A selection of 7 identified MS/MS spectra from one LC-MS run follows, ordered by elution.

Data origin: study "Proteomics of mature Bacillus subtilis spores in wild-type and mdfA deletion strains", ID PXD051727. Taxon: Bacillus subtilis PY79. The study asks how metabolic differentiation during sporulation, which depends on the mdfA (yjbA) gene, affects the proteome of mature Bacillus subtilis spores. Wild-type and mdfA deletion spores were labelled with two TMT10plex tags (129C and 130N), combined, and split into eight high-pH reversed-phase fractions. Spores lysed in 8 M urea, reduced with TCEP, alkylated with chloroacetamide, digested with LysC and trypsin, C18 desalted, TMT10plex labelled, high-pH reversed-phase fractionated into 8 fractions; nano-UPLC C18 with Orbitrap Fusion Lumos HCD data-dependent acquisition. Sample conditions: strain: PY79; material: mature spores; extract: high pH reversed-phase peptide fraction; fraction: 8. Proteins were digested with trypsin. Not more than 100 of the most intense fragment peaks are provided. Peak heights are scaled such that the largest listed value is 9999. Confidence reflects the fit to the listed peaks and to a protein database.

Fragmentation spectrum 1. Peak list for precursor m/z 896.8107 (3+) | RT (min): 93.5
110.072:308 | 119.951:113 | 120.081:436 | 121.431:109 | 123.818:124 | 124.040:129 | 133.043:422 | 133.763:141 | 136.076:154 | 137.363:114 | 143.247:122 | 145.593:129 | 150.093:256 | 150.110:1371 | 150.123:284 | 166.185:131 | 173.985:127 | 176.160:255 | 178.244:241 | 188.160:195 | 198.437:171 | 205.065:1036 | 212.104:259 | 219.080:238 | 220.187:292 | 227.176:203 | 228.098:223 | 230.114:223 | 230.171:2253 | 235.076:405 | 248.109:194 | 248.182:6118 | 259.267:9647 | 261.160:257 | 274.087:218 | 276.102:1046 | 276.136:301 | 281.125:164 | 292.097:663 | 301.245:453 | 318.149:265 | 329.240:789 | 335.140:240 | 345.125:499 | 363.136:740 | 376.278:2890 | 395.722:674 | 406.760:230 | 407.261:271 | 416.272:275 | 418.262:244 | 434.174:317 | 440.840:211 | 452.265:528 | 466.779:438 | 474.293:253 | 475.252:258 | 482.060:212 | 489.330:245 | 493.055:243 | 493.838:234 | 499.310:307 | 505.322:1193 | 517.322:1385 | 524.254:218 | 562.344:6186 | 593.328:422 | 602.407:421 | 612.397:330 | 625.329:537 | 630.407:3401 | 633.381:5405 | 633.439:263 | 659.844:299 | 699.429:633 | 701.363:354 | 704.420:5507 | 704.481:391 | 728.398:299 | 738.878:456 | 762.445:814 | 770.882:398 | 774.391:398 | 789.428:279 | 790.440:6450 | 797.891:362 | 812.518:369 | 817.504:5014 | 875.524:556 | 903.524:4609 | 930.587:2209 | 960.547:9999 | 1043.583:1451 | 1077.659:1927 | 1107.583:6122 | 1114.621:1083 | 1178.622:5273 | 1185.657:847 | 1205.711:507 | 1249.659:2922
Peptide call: (+229.16)-VSTIC(+57.02)IGM(+15.99)AASM(+15.99)GAFLLAAGEK(+229.16)
Chance of being right: 99%
Matched peaks: 120.081 [imm F] | 133.043 [imm C(cam)] | 205.065 [internal GM(+15.99)] | 212.104 [internal AAS-H2O] | 219.080 [internal M(+15.99)A] | 227.176 [internal LL] | 230.114 [internal AAS] | 230.171 [whole tag] | 235.076 [internal SM(+15.99)] | 261.160 [internal FL] | 274.087 [internal SM(+15.99)G-H2O] | 276.102 [internal GM(+15.99)A] | 276.136 [internal GAF] | 292.097 [internal SM(+15.99)G] | 301.245 [a1] | 318.149 [internal IGM(+15.99)] | 329.240 [b1] | 363.136 [internal ASM(+15.99)G] | 376.278 [y1] | 416.272 [b2] | 489.330 [a3] | 499.310 [b3-H2O] | 505.322 [y2] | 517.322 [b3] | 562.344 [y3] | 612.397 [b4-H2O] | 630.407 [b4] | 633.381 [y4] | 704.420 [y5] | 762.445 [a5] | 790.440 [b5] | 817.504 [y6] | 875.524 [a6] | 903.524 [b6] | 930.587 [y7] | 960.547 [b7] | 1043.583 [b8-CH4SO] | 1077.659 [y8] | 1107.583 [b8] | 1114.621 [b9-CH4SO] | 1178.622 [b9] | 1185.657 [b10-CH4SO] | 1205.711 [y10] | 1249.659 [b10]

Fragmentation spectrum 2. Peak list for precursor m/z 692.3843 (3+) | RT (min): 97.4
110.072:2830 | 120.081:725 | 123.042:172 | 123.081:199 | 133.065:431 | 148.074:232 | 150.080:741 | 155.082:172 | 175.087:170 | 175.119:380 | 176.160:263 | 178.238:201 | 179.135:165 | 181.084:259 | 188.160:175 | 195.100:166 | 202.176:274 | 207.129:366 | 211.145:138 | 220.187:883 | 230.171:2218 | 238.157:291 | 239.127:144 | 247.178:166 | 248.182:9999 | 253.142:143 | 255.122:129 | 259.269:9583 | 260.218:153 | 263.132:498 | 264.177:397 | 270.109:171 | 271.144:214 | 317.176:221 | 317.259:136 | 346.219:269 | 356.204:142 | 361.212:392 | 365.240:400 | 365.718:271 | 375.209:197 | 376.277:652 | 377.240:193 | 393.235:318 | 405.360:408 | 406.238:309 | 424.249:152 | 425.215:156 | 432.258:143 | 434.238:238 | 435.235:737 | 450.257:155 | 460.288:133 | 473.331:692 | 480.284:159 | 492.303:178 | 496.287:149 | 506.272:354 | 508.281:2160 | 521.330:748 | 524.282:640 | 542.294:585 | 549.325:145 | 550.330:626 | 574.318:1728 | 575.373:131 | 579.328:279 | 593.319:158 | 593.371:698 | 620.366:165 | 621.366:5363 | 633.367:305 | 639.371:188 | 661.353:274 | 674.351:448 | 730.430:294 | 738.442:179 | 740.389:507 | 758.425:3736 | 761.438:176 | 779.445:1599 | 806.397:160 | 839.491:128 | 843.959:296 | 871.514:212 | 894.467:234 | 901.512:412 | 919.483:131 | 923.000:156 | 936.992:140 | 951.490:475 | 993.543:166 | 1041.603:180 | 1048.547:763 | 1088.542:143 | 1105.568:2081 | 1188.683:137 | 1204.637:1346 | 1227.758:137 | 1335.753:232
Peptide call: (+229.16)-MFIHIVGPGDSLFSIGR
Chance of being right: 99%
Matched peaks: 110.072 [imm H] | 120.081 [imm F] | 175.119 [y1] | 230.171 [whole tag] | 270.109 [internal PGD] | 361.212 [b1] | 432.258 [y4] | 480.284 [a2] | 508.281 [b2] | 579.328 [y5] | 593.371 [a3] | 621.366 [b3] | 730.430 [a4] | 758.425 [b4] | 761.438 [y7-H2O] | 779.445 [y7] | 871.514 [b5] | 894.467 [y8] | 951.490 [y9] | 1048.547 [y10] | 1088.542 [y11-NH3] | 1105.568 [y11] | 1204.637 [y12]

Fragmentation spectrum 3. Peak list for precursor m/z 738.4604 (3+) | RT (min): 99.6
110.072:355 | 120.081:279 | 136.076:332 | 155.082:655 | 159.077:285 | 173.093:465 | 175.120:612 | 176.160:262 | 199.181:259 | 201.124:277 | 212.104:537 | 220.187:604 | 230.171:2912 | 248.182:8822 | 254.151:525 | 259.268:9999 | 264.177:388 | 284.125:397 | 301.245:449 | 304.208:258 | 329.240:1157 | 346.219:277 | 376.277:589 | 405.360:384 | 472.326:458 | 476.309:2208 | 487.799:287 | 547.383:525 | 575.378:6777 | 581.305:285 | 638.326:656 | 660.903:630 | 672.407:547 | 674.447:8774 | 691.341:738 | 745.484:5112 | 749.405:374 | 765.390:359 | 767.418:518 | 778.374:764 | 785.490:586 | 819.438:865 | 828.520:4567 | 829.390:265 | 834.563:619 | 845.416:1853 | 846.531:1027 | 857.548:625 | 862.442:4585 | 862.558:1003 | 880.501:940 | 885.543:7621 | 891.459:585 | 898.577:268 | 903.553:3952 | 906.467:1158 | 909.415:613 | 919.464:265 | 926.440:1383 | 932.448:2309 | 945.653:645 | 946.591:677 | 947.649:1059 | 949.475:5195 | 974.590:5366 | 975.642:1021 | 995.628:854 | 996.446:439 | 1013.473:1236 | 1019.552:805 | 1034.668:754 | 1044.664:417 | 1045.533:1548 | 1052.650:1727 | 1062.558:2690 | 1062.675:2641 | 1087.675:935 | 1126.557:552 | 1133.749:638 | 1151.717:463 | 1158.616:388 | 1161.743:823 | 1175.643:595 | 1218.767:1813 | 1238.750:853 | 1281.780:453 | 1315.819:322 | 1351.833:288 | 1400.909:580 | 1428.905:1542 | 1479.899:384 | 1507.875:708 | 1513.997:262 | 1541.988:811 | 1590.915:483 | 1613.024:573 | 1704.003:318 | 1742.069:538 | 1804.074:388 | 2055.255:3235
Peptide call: (+229.16)-FK(+229.16)QLSVGPLLAEAIIR
Chance of being right: 90%
Matched peaks: 120.081 [imm F] | 175.120 [y1] | 230.171 [whole tag] | 472.326 [y4] | 672.407 [y6] | 785.490 [y7] | 834.563 [a3] | 862.558 [b3] | 898.577 [y8] | 947.649 [a4] | 975.642 [b4] | 995.628 [y9] | 1044.664 [b5-H2O] | 1052.650 [y10] | 1062.675 [b5] | 1133.749 [a6] | 1151.717 [y11] | 1161.743 [b6] | 1218.767 [b7] | 1238.750 [y12] | 1315.819 [b8] | 1351.833 [y13] | 1400.909 [a9] | 1428.905 [b9] | 1479.899 [y14] | 1513.997 [a10] | 1541.988 [b10] | 1613.024 [b11] | 1742.069 [b12]

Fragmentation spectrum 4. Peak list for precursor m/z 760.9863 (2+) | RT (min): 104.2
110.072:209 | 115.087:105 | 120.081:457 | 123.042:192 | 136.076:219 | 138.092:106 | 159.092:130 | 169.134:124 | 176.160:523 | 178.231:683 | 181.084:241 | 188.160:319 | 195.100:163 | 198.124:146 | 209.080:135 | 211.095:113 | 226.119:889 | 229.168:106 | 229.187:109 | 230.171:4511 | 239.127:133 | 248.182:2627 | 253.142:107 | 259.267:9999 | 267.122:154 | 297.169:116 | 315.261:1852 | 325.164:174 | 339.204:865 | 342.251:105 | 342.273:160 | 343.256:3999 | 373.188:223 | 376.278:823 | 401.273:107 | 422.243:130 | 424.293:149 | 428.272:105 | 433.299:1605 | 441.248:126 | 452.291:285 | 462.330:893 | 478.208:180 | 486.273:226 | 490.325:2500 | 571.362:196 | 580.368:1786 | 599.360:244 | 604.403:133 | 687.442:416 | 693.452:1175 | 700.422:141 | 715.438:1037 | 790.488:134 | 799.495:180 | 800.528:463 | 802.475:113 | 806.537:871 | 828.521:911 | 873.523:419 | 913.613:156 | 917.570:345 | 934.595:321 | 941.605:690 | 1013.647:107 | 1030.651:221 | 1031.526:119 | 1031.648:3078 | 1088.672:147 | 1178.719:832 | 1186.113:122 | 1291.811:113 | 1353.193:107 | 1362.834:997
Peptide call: (+229.16)-LFPQLLFGK(+229.16)
Chance of being right: 99%
Matched peaks: 120.081 [imm F] | 198.124 [internal PQ-CO] | 226.119 [internal PQ] | 230.171 [whole tag] | 315.261 [a1] | 339.204 [internal PQL] | 343.256 [b1] | 373.188 [internal FPQ] | 376.278 [y1] | 433.299 [y2] | 452.291 [internal PQLL] | 462.330 [a2] | 486.273 [internal FPQL] | 490.325 [b2] | 580.368 [y3] | 599.360 [internal PQLLF] | 687.442 [a4] | 693.452 [y4] | 715.438 [b4] | 800.528 [a5] | 806.537 [y5] | 828.521 [b5] | 913.613 [a6] | 917.570 [y6-NH3] | 934.595 [y6] | 941.605 [b6] | 1031.648 [y7] | 1088.672 [b7] | 1178.719 [y8]

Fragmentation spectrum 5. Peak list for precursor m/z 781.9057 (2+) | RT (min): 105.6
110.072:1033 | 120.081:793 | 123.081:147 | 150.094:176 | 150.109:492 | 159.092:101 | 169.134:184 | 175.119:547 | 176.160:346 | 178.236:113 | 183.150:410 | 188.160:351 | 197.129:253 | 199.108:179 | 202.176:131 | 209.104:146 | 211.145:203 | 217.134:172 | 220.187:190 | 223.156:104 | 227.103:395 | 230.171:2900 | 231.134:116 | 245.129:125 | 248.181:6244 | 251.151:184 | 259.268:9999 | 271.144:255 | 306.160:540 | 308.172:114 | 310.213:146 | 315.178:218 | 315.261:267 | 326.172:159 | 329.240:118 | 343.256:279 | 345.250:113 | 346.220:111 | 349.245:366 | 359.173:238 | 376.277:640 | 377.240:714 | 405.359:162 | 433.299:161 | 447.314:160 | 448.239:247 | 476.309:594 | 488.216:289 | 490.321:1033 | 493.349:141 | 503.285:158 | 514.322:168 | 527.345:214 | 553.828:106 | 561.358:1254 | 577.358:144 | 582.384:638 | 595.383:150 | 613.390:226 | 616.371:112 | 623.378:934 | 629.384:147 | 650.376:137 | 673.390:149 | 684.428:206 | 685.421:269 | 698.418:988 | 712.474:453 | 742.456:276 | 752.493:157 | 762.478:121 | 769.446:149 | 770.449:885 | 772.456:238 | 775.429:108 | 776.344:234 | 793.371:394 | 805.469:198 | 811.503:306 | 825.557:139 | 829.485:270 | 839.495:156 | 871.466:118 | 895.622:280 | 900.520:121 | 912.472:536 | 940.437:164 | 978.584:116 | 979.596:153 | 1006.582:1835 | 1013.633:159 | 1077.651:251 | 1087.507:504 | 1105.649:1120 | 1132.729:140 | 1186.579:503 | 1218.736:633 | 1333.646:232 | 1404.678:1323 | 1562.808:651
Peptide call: (+229.16)-FVFFPFNEMR
Chance of being right: 90%
Matched peaks: 120.081 [imm F] | 175.119 [y1] | 230.171 [whole tag] | 306.160 [y2] | 349.245 [a1] | 377.240 [b1] | 476.309 [b2] | 595.383 [a3] | 623.378 [b3] | 742.456 [a4] | 770.449 [b4] | 776.344 [y6-NH3] | 793.371 [y6] | 940.437 [y7] | 1087.507 [y8] | 1186.579 [y9] | 1562.808 [parent]

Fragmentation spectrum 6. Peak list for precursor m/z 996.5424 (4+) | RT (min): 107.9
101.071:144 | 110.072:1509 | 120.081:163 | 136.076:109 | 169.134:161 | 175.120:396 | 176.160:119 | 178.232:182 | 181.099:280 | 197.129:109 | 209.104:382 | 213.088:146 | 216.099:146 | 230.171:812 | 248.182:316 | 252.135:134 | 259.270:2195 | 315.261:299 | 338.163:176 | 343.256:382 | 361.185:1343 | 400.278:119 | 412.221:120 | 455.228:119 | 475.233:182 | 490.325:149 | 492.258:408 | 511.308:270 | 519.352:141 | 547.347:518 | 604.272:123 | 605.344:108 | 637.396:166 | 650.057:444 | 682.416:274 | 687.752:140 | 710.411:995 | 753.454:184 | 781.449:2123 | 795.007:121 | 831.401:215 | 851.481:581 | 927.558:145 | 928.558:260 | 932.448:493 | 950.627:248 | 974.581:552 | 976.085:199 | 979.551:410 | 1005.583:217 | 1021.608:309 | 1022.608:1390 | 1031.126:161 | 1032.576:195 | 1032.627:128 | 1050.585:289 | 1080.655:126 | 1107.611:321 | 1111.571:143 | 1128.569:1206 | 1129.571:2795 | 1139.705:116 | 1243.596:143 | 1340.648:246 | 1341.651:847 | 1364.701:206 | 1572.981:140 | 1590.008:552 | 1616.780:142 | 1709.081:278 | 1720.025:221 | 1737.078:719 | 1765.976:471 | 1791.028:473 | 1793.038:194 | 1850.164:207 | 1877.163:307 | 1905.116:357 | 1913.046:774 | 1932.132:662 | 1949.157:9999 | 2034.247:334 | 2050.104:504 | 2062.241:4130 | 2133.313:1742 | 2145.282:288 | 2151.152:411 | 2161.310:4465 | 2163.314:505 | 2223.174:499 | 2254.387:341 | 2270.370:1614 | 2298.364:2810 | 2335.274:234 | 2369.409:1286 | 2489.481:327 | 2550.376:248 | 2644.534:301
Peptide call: (+229.16)-IFFIRDPLK(+229.16)FPDLVHAFQPDPVTNIQDGER
Chance of being right: 99%
Matched peaks: 101.071 [imm Q] | 110.072 [imm H] | 120.081 [imm F] | 175.120 [y1] | 181.099 [y3++] | 230.171 [whole tag] | 315.261 [a1] | 343.256 [b1] | 361.185 [y3] | 490.325 [b2] | 511.308 [b6++] | 604.272 [y5] | 637.396 [b3] | 650.057 [b12+++] | 687.752 [b13+++] | 795.007 [b9++] | 831.401 [y7] | 932.448 [y8] | 974.581 [b12++] | 1021.608 [b6] | 1022.608 [b13-NH3++] | 1031.126 [b13++] | 1080.655 [b14++] | 1128.569 [y10] | 1243.596 [y11] | 1340.648 [y12]

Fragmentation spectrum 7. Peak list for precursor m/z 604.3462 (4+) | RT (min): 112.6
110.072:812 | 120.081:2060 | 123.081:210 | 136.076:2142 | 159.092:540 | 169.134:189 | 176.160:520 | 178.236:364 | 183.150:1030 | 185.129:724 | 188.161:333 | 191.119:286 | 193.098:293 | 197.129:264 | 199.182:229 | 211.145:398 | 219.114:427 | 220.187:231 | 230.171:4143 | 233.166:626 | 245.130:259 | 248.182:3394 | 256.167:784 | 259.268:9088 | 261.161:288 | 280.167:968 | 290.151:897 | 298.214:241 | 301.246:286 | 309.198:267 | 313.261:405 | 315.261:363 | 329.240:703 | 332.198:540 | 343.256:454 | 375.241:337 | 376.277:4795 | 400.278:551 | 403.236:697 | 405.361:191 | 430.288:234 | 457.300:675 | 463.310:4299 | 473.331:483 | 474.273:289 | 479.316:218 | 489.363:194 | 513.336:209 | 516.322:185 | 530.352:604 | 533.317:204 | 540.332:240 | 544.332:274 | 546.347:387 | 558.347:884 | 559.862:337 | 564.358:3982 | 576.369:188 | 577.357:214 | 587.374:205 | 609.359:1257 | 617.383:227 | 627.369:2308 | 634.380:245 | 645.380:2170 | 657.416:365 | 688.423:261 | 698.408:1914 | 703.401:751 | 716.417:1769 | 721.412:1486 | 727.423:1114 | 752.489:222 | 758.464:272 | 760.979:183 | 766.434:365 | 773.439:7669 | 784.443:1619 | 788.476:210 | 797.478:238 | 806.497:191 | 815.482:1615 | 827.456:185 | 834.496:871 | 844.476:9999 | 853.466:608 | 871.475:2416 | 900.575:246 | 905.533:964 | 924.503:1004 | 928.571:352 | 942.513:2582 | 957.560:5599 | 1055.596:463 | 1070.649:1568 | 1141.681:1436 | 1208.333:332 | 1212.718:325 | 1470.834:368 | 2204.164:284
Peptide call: (+229.16)-VAGTSAGAIIAAFIASGYTSK(+229.16)
Chance of being right: 99%
Matched peaks: 120.081 [imm F] | 136.076 [imm Y] | 185.129 [internal AI] | 191.119 [internal AF-CO] | 219.114 [internal AF] | 230.171 [whole tag] | 233.166 [internal FI-CO] | 256.167 [internal IAA] | 261.161 [internal FI] | 290.151 [internal AAF] | 298.214 [internal AII] | 301.246 [a1] | 329.240 [b1] | 332.198 [internal AFI] | 376.277 [y1] | 400.278 [b2] | 403.236 [internal IAAF] | 457.300 [b3] | 463.310 [y2] | 530.352 [a4] | 540.332 [b4-H2O] | 546.347 [y3-H2O] | 558.347 [b4] | 564.358 [y3] | 617.383 [a5] | 627.369 [b5-H2O] | 645.380 [b5] | 688.423 [a6] | 698.408 [b6-H2O] | 716.417 [b6] | 727.423 [y4] | 766.434 [y5-H2O] | 773.439 [b7] | 784.443 [y5] | 844.476 [b8] | 853.466 [y6-H2O] | 871.475 [y6] | 924.503 [y7-H2O] | 942.513 [y7] | 957.560 [b9] | 1055.596 [y8] | 1070.649 [b10] | 1141.681 [b11] | 1212.718 [b12]